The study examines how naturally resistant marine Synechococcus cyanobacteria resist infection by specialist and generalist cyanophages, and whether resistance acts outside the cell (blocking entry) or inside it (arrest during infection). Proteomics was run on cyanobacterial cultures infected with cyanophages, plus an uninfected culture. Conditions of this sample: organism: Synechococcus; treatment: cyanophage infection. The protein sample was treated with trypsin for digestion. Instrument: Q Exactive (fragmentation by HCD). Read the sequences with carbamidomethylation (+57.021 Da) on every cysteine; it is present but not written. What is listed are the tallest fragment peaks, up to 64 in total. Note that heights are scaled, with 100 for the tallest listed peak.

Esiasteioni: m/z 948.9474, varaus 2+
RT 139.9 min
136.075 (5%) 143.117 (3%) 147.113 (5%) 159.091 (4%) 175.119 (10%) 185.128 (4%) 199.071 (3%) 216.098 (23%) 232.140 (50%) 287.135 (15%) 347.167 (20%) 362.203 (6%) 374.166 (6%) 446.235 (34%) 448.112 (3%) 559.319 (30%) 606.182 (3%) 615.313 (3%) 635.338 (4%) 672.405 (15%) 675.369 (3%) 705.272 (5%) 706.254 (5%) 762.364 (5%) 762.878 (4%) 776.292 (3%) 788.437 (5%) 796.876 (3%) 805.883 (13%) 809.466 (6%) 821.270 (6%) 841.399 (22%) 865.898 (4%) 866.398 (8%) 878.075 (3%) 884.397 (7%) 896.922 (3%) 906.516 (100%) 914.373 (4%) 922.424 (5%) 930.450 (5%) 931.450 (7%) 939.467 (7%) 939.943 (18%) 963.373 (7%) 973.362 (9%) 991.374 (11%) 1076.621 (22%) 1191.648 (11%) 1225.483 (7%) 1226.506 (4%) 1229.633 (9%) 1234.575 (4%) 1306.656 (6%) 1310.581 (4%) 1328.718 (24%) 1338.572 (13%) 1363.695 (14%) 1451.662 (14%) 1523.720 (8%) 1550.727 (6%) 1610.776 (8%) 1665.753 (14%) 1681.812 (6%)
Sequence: SQASCGDDGLPHLIVDGR
How sure: confident
Close rivals: nothing close
Mods: only the fixed ones; Chemical formula: C77H125N25O29S; Calculated mass: 1895.8796 Da; Share of listed intensity explained: 74%; Bond coverage: 14 of 17; Order not shown by the fragments: S1-Q2, G6-D7, G9-L10
Marked peaks:
m/z 175.119: y1
m/z 232.140: y2
m/z 347.167: y3
m/z 446.235: y4
m/z 559.319: y5
m/z 672.405: y6
m/z 809.466: y7
m/z 906.516: y8
m/z 1076.621: y10
m/z 1191.648: y11
m/z 1363.695: y13
m/z 1523.720: y14
m/z 762.364: y14++
m/z 805.883: y15++
m/z 841.399: y16++
m/z 216.098: b2
m/z 287.135: b3
m/z 374.166: b4
m/z 821.270: b8
m/z 991.374: b10
m/z 1225.483: b12
m/z 1338.572: b13
m/z 1451.662: b14
m/z 1550.727: b15
m/z 1665.753: b16
m/z 796.876: y15-H2O++
m/z 896.922: y17-NH3++
m/z 199.071: b2-NH3
m/z 973.362: b10-H2O
m/z 1310.581: a13
m/z 939.943: parent-H2O++
m/z 448.112: int CGDD